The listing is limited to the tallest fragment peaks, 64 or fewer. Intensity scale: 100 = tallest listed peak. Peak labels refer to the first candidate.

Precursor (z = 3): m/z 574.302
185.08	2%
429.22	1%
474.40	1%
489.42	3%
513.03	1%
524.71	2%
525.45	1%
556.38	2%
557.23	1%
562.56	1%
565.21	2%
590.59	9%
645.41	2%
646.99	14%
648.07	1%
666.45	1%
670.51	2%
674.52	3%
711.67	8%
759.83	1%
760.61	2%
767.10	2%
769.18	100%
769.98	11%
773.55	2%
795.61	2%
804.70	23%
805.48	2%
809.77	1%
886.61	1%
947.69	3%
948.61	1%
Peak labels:
mz,ion
489.42,y10++
524.71,y11++ +A
590.59,y12++ +M
646.99,y13++ +I
711.67,y14++ +E
769.18,y15++ +D
804.70,y16++ +A
185.08,b2+ +LA
795.61,y16-H2O++
Proposed peptides: {"LADEIMAGFKGEGAAIK": "very strong, 99%"}
Modified residues: none
Molecular formula: C76H125N19O24S
Calculated monoisotopic mass: 1719.8866 Da
Share of listed intensity explained: 79%
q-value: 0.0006
Residues whose order the peaks leave open: G8-K17

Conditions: Sample details: run type: fraction series; organism: Methanosaeta and Candidatus Velamenicoccus archaeovorus (enrichment culture); material: cells; medium: methanogenic medium with limonene as carbon source; fraction: gel slice 10. enzyme=trypsin. For these measurements the instrument was LTQ Orbitrap Velos and fragmentation was done by CID. Expect fragment mass errors of up to 0.5 m/z.